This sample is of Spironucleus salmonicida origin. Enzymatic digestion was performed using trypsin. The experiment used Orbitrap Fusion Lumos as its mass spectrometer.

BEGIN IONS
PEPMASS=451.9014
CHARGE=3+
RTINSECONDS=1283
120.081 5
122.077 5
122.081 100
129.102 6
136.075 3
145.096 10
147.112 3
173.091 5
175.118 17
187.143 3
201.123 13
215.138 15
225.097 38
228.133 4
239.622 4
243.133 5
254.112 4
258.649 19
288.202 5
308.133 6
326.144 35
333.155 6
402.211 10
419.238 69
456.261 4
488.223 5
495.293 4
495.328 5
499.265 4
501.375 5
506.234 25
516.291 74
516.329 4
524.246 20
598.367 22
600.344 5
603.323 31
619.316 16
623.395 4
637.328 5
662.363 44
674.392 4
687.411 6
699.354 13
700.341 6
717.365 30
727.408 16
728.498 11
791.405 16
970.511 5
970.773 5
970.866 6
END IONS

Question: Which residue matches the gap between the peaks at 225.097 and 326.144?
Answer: Here the gap is 101.047, a match for threonine (T) with its residue mass of 101.048.

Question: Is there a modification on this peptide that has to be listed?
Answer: No reportable modification.

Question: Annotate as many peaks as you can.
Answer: imm(F) = 120.081 | y1 = 175.118 | internal TI-CO = 187.143 | internal TI = 215.138 | b2 = 225.097 | internal IN = 228.133 | y4²⁺ = 258.649 | b3-H2O = 308.133 | b3 = 326.144 | y3-NH3 = 402.211 | y3 = 419.238 | y4-NH3 = 499.265 | b5-H2O = 506.234 | y4 = 516.291 | b5 = 524.246 | y5 = 603.323 | b6-H2O = 619.316 | b6 = 637.328 | y6-H2O = 699.354 | y6-NH3 = 700.341 | y6 = 717.365

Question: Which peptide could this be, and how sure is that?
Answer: SHTPTINSPPFR
Probability: 0.99
Alternative assignments: none

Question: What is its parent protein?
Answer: Kinesin-like protein (SS50377_14110, V6LQY3), residues 886 to 897.

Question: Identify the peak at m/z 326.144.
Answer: That's b3 at m/z 326.144, in other words the first 3 residues (SHT), charge 1+.

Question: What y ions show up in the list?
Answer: y1, y3, y4, y5 and y6.